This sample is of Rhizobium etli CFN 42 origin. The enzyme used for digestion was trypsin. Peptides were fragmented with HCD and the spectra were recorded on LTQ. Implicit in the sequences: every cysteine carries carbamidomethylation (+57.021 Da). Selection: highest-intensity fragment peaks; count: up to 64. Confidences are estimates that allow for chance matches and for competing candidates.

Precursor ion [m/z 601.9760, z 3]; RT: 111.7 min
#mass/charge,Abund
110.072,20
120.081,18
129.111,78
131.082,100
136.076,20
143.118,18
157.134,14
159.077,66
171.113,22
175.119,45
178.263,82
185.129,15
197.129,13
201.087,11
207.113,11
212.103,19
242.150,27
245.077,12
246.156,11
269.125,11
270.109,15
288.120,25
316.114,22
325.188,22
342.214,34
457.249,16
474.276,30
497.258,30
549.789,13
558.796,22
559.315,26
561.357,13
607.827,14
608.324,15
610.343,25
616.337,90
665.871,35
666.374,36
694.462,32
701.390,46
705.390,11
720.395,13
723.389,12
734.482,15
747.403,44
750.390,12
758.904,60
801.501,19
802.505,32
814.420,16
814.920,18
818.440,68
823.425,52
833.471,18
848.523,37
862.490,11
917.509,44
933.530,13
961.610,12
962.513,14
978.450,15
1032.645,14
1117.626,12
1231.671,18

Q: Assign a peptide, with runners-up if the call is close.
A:
1. SAEDAVNSLVAHINHAR (firm)

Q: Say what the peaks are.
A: 110.072 -> immonium H, 131.082 -> a2+, 143.118 -> AV-CO internal, 159.077 -> b2+, 171.113 -> AV internal, 175.119 -> y1+, 201.087 -> AE internal, 245.077 -> ED internal, 246.156 -> y2+, 270.109 -> b3-H2O+, 288.120 -> b3+, 316.114 -> AED internal, 497.258 -> y4+, 559.315 -> y10++, 607.827 -> y11-NH3++, 608.324 -> y11-NH3++ 13C, 610.343 -> y5+, 616.337 -> y11++, 665.871 -> y12++, 666.374 -> y12++ 13C, 701.390 -> y13++, 747.403 -> y6+, 750.390 -> y14-NH3++, 758.904 -> y14++, 814.420 -> y15-H2O++, 814.920 -> y15-NH3++, 818.440 -> y7+, 823.425 -> y15++, 917.509 -> y8+, 1117.626 -> y10+, 1231.671 -> y11+

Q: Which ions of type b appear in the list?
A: b2 and b3.